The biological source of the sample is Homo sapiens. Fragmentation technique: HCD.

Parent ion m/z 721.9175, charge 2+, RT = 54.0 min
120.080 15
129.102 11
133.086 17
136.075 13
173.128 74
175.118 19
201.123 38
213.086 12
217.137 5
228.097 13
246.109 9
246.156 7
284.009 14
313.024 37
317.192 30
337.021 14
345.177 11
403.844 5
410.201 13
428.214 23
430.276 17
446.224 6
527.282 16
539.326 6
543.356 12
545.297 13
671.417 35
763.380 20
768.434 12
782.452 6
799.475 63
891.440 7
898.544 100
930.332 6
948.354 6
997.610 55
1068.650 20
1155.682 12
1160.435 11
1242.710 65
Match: TVSSAVVQQLLAAR (0.99)
Calculated mass: 1441.8253 Da
Precursor error: -3.3 ppm
Protein's organism: Homo sapiens
Observed mass: 1441.820 Da
Order not shown by the fragments: T1-V2
Fragment assignments: y8 898.54, a2 173.13, y12 1242.71, y7 799.48, y9 997.61, b2 201.12, y6 671.42, y3 317.19, b5-18 428.21, y10 1068.65, y1 175.12, y4 430.28, b6-18 527.28, SSA-18 internal 228.10, y11 1155.68, y5 543.36, VSSA internal 345.18, SSA internal 246.11, y2 246.16, b5 446.22, y7-17 782.45